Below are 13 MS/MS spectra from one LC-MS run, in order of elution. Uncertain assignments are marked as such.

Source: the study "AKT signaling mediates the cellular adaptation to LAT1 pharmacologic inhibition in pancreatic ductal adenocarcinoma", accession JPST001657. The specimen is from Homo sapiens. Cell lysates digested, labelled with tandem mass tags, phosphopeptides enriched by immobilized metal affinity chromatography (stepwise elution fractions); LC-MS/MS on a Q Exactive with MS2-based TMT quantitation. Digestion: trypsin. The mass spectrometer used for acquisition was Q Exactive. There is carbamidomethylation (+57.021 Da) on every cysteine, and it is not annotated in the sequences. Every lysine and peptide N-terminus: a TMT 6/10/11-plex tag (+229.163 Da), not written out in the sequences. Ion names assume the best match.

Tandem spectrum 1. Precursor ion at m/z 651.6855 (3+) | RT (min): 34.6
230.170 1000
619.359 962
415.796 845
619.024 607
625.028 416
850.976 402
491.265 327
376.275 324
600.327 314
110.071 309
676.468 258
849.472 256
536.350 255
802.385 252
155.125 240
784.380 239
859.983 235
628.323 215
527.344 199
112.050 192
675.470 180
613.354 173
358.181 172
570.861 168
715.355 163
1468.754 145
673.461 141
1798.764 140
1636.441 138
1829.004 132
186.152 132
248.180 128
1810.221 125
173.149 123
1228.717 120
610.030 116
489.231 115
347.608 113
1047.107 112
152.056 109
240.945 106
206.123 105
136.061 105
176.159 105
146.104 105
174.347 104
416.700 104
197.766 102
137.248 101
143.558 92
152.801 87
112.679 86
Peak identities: 230.170: cleaved tag, 619.359: parent-H3PO4(3+) isotope, 415.796: y3(2+), 619.024: parent-H3PO4(3+), 491.265: b3, 376.275: y1, 600.327: a4, 110.071: imm. H, 802.385: b6, 784.380: b6-H2O, 628.323: b4, 527.344: y6-H3PO4(2+), 358.181: b5(2+), 570.861: y7-H3PO4(2+), 715.355: b5
First choice: SSSHSSPGS[Phospho]PKK
Estimated confidence: 90%
Alternative assignments: SSSHSS[Phospho]PGSPKK - 10%
The fragments leave the site open.

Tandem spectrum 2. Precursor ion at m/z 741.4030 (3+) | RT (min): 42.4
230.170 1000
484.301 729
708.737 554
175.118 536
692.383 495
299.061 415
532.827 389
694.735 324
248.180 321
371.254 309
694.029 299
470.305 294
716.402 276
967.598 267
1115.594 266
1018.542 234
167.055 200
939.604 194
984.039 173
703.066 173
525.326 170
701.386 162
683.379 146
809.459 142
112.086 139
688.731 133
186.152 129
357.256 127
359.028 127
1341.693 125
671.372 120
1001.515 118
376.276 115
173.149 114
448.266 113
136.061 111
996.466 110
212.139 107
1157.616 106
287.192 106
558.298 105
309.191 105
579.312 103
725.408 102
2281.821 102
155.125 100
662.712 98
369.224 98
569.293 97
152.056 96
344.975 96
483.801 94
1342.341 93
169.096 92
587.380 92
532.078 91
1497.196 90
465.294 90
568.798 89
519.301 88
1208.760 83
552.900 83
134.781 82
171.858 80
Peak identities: 230.170: cleaved tag, 484.301: b5(2+), 708.737: parent-H3PO4(3+), 175.118: y1, 532.827: b6(2+), 371.254: b3(2+), 716.402: b11-H3PO4(2+), 967.598: b5, 939.604: a5, 525.326: y4, 112.086: imm. R-NH3, 1157.616: y12-H3PO4, 287.192: b1, 579.312: y12-H3PO4(2+), 519.301: internal PAPPR
First choice: GPKPEPPGSGS[Phospho]PAPPRR
Estimated confidence: 75%
Alternative assignments: GPKPEPPGS[Phospho]GSPAPPRR - 15%
The fragments leave the site open.

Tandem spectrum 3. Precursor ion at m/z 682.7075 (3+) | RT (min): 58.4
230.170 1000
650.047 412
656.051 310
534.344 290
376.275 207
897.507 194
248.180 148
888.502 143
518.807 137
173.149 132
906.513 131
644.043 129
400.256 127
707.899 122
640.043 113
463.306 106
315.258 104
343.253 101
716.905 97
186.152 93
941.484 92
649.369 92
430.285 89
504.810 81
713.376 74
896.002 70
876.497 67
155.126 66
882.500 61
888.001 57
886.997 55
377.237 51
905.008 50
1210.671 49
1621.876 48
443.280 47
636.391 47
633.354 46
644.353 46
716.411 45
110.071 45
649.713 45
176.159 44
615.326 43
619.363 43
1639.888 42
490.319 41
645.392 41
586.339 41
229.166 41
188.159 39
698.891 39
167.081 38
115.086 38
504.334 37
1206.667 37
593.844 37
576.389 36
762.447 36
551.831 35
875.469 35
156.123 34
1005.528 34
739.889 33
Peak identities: 230.170: cleaved tag, 650.047: parent-H3PO4(3+), 534.344: y3, 376.275: y1, 707.899: b9-H3PO4(2+), 463.306: y2, 315.258: a1, 343.253: b1, 649.369: y4, 430.285: b2, 876.497: y6, 716.411: y9-H3PO4(2+), 586.339: b4-H3PO4, 593.844: b7-H3PO4(2+), 762.447: y5
First choice: LSSS[Phospho]KENLDASK
Estimated confidence: 85%
Alternative assignments: LSS[Phospho]SKENLDASK - 10%
The fragments leave the site open.

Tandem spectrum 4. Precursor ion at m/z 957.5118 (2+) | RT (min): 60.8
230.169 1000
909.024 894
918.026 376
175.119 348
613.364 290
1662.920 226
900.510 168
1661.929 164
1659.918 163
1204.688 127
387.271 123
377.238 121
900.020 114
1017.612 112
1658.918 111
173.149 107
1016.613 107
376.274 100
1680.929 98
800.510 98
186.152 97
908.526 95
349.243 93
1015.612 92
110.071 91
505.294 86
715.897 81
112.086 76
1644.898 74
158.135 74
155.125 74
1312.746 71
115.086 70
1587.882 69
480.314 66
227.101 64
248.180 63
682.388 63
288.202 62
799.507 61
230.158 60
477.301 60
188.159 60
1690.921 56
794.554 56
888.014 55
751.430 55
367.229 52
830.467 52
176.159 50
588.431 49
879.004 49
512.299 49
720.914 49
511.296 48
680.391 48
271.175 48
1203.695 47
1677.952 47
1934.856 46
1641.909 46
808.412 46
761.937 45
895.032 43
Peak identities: 230.169: cleaved tag, 175.119: y1, 613.364: y5, 387.271: y3, 377.238: b1, 908.526: parent-H3PO4(2+), 349.243: a1, 505.294: b2, 112.086: imm. R-NH3, 682.388: y6-H3PO4, 288.202: y2, 477.301: a2, 271.175: y2-NH3, 1203.695: b7-H3PO4
First choice: FQTGNKS[Phospho]PEVLR
Estimated confidence: 95%
Alternative assignments: FQT[Phospho]GNKSPEVLR - 5%
The fragments leave the site open.

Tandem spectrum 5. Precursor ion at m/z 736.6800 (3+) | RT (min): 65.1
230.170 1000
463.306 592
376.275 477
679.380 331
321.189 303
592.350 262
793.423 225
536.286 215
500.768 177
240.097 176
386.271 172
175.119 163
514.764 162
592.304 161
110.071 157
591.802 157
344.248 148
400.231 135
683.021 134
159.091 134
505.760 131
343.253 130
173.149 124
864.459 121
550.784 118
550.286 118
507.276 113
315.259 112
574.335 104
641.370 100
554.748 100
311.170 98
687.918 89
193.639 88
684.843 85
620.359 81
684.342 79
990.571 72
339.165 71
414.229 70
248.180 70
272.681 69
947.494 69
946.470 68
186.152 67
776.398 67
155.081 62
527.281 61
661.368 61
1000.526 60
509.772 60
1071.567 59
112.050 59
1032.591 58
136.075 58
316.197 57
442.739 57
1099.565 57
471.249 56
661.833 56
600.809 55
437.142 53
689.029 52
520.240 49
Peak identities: 230.170: cleaved tag, 463.306: y2, 376.275: y1, 679.380: y4, 321.189: b3-H3PO4(2+), 592.350: y3, 793.423: y5, 386.271: b1, 514.764: b7-H3PO4(2+), 159.091: imm. W, 864.459: y6, 550.784: b8-H3PO4(2+) isotope, 550.286: b8-H3PO4(2+), 574.335: y3-H2O, 641.370: b3-H3PO4, 554.748: b7-H2O(2+), 193.639: b1(2+), 414.229: b4-H3PO4(2+), 947.494: y7-CH4SO, 776.398: y5-NH3, 661.368: y4-H2O, 442.739: b5-H3PO4(2+), 1099.565: b8-H3PO4, 471.249: b6-H3PO4(2+), 520.240: b6(2+)
First choice: RWS[Phospho]WGGSAM[Oxidation]ANSESK
Estimated confidence: 99%

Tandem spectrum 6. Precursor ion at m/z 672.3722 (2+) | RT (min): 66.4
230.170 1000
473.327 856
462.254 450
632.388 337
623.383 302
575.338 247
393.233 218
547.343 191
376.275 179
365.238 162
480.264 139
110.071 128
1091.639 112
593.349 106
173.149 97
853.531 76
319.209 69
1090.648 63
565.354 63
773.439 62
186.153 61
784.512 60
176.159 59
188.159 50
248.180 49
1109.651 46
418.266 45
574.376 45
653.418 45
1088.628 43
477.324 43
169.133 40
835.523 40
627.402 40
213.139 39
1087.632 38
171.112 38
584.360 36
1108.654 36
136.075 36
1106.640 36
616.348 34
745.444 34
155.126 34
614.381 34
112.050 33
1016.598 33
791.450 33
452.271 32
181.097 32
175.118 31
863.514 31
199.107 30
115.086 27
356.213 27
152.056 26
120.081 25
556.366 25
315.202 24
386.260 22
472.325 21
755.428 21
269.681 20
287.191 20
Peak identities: 230.170: cleaved tag, 473.327: y2, 462.254: b2-H2O, 623.383: parent-H3PO4(2+), 575.338: b3-H2O, 393.233: b1, 376.275: y1, 365.238: a1, 480.264: b2, 593.349: b3, 853.531: y6-H3PO4, 565.354: a3, 773.439: b5-H3PO4, 653.418: y4-H3PO4, 136.075: imm. Y, 452.271: a2, 556.366: y3-H3PO4
First choice: YSLPT[Phospho]PK
Estimated confidence: 50%
Alternative assignments: YS[Phospho]LPTPK - 50%
The fragments leave the site open.

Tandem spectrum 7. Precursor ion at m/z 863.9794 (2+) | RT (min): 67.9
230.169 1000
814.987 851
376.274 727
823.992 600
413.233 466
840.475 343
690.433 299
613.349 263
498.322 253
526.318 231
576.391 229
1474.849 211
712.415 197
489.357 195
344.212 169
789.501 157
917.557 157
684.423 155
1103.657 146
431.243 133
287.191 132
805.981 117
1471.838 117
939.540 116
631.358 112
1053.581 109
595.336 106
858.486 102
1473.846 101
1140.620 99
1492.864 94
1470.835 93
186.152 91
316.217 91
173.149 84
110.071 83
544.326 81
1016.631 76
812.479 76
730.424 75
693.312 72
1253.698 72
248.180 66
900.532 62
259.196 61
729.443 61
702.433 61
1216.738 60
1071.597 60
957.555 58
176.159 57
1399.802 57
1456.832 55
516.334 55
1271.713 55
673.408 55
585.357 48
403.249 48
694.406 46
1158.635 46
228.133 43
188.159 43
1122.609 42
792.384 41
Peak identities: 230.169: cleaved tag, 814.987: parent-H3PO4(2+), 376.274: y1, 413.233: b3-H3PO4, 840.475: b7-H3PO4, 690.433: y4, 613.349: b5-H3PO4, 526.318: b4-H3PO4, 576.391: y3, 712.415: b6-H3PO4, 489.357: y2, 344.212: b2, 789.501: y5, 917.557: y6, 1103.657: y8, 287.191: b1, 939.540: b8-H3PO4, 1053.581: b9-H3PO4, 1140.620: b10-H3PO4, 316.217: a2, 1016.631: y7, 693.312: b5-H2O, 1253.698: b11-H3PO4, 900.532: y6-NH3, 259.196: a1, 1216.738: y9, 673.408: y4-NH3, 228.133: internal VQ, 792.384: b6-H2O
First choice: GGS[Phospho]ISVQVNSIK
Estimated confidence: 98%

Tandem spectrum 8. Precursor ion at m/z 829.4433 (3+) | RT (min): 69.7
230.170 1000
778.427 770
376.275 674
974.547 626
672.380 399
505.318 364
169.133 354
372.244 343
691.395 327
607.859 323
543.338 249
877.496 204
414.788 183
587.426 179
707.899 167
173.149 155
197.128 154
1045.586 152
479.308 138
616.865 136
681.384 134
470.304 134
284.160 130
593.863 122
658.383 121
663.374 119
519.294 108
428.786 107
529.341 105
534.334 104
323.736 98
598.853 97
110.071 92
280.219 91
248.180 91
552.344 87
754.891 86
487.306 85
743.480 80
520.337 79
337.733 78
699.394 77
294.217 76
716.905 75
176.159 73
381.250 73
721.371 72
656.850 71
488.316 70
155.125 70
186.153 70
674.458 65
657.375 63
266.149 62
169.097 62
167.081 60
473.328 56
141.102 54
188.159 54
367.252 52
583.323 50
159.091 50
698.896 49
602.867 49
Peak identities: 230.170: cleaved tag, 778.427: y4, 376.275: y1, 974.547: y6, 672.380: b8-H3PO4(2+), 505.318: y2, 169.133: internal PV-CO, 372.244: b3-H3PO4(2+), 691.395: y3, 607.859: b7-H3PO4(2+), 543.338: b6-H3PO4(2+), 877.496: y5, 587.426: b1, 707.899: b9-H3PO4(2+), 197.128: internal PV, 1045.586: y7, 479.308: b5-H3PO4(2+), 284.160: internal PVS, 519.294: b5-H2O(2+), 428.786: b4-H3PO4(2+), 487.306: y2-H2O, 743.480: b3-H3PO4, 337.733: b2(2+), 294.217: b1(2+), 721.371: b8(2+), 656.850: b7(2+), 674.458: b2, 266.149: internal PVS-H2O, 169.097: internal AP, 141.102: internal AP-CO, 583.323: b6-H2O(2+), 159.091: imm. W
First choice: KSS[Phospho]LTQEEAPVSWEK
Estimated confidence: 95%

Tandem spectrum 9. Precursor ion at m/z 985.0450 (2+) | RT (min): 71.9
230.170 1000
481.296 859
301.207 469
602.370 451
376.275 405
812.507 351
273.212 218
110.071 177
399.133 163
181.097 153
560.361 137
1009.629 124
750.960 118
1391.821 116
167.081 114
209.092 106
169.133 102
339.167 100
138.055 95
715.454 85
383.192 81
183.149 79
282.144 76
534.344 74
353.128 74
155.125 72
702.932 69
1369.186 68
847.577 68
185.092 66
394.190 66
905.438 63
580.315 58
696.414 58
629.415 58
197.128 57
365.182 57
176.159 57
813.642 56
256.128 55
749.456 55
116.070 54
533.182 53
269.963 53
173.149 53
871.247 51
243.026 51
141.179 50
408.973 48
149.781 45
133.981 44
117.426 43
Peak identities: 230.170: cleaved tag, 481.296: b3-H3PO4, 301.207: b1, 602.370: y3, 376.275: y1, 812.507: y5, 273.212: a1, 715.454: y4, 383.192: internal PPST, 282.144: internal PPS
First choice: APT[Phospho]PPSTPVPLPEK
Estimated confidence: 80%
Alternative assignments: APTPPST[Phospho]PVPLPEK - 5%; other - 15%
The fragments leave the site open.

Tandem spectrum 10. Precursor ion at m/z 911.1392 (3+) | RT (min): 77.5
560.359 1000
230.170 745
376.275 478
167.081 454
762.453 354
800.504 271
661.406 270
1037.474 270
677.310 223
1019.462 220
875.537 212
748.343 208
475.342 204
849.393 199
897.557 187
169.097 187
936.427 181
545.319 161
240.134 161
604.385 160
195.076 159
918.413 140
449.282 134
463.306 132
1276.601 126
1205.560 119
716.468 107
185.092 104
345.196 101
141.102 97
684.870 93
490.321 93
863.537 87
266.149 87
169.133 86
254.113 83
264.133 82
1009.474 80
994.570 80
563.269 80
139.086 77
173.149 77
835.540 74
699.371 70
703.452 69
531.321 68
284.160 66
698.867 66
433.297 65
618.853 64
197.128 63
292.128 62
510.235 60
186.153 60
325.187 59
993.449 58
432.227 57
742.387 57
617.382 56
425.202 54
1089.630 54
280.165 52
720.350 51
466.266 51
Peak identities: 230.170: cleaved tag, 376.275: y1, 800.504: y5, 475.342: y2, 897.557: y6, 545.319: b5(2+), 604.385: y3, 449.282: y6(2+), 716.468: b2, 863.537: b3, 835.540: a3, 699.371: y11-H3PO4(2+), 703.452: y4, 698.867: b7(2+), 618.853: b6(2+), 742.387: b8(2+), 1089.630: b5
First choice: EKFPEFCSSPS[Phospho]PPVEVK
Estimated confidence: 50%
Alternative assignments: EKFPEFCSS[Phospho]PSPPVEVK - 45%
The fragments leave the site open.

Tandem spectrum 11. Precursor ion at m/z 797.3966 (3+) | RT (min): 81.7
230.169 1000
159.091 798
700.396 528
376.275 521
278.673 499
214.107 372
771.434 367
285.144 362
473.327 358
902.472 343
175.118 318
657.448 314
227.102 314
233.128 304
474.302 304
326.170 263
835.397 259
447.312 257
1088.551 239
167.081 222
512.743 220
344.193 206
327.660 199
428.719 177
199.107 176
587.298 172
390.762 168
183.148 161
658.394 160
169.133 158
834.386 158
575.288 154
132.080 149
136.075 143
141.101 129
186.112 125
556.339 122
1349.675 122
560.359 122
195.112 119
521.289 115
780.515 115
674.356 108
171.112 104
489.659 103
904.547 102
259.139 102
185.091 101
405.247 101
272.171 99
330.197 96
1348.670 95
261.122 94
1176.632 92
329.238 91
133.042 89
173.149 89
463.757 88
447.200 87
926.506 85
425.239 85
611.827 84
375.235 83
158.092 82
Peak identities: 230.169: cleaved tag, 159.091: imm. W, 700.396: y6, 278.673: b3-H3PO4(2+), 771.434: y7, 902.472: y8, 175.118: y1, 474.302: y4, 326.170: internal PEV, 1088.551: y9, 512.743: b7-H2O(2+), 344.193: b4-H3PO4(2+), 327.660: b3(2+), 136.075: imm. Y, 556.339: b3-H3PO4, 1349.675: y11 isotope, 521.289: b8-H3PO4(2+), 259.139: y2-NH3, 1348.670: y11, 447.200: internal PYW, 425.239: internal PEVV, 375.235: y3, 158.092: y1-NH3
First choice: RST[Phospho]MVGTPYWMAPEVVTR
Estimated confidence: 70%
Alternative assignments: RS[Phospho]TMVGTPYWMAPEVVTR - 20%
The fragments leave the site open.

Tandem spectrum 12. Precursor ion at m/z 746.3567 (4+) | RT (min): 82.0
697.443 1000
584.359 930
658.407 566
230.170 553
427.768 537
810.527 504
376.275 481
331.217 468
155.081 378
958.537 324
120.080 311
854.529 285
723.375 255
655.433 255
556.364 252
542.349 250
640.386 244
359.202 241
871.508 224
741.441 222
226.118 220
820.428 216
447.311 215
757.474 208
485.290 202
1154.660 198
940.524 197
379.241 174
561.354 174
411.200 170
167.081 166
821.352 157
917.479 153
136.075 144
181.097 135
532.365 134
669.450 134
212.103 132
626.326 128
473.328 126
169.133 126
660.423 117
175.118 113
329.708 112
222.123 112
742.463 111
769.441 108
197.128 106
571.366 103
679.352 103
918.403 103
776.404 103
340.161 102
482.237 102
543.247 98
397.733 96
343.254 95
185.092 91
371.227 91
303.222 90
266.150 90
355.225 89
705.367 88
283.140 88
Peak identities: 697.443: b5, 584.359: b4, 230.170: cleaved tag, 810.527: b6, 331.217: b1, 120.080: imm. F, 723.375: y7-H3PO4, 556.364: a4, 359.202: y3, 226.118: internal PGA, 820.428: y8-H3PO4, 485.290: b3, 411.200: internal PGAGGA, 821.352: y7, 917.479: y9-H3PO4, 669.450: a5, 626.326: y6-H3PO4, 175.118: y1, 918.403: y8, 340.161: internal PGAGG, 303.222: a1, 283.140: internal PGAG
First choice: TPGVLLPGAGGAAGFGM[Oxidation]TS[Phospho]PPPPTS[Phospho]PSR
Estimated confidence: 60%
Alternative assignments: TPGVLLPGAGGAAGFGM[Oxidation]TS[Phospho]PPPPT[Phospho]SPSR - 15%; TPGVLLPGAGGAAGFGM[Oxidation]T[Phospho]SPPPPTS[Phospho]PSR - 15%; other - 10%
The fragments leave the site open.

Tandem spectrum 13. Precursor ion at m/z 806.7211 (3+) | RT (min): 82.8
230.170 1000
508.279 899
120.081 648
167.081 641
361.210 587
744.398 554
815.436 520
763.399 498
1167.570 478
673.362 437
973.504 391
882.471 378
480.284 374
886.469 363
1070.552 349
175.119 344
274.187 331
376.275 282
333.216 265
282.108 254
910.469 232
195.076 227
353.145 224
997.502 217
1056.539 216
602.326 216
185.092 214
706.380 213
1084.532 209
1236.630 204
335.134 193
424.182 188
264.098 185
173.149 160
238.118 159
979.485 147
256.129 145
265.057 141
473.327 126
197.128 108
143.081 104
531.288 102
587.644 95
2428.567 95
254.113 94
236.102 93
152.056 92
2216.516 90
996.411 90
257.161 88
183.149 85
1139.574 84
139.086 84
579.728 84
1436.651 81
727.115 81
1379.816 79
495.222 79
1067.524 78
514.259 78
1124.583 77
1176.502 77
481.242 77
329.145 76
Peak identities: 230.170: cleaved tag, 508.279: b2, 120.081: imm. F, 167.081: internal SP-H2O, 361.210: b1, 744.398: y7, 815.436: y8, 763.399: b5, 673.362: y6, 973.504: y10, 882.471: a6, 480.284: a2, 886.469: y9, 1070.552: y11, 175.119: y1, 274.187: y2, 333.216: a1, 910.469: b6, 997.502: b7, 1056.539: a8, 602.326: y5, 185.092: internal SP, 706.380: b4, 1084.532: b8, 1236.630: y13-H3PO4, 238.118: internal PTG-H2O, 979.485: b7-H2O, 256.129: internal PTG, 265.057: internal PS[Phospho], 143.081: internal AA, 531.288: y4, 257.161: y2-NH3, 1139.574: y12-H3PO4, 514.259: y4-NH3, 329.145: internal AQE
First choice: MFPTGFSSPS[Phospho]PSAAAAAQEVR
Estimated confidence: 98%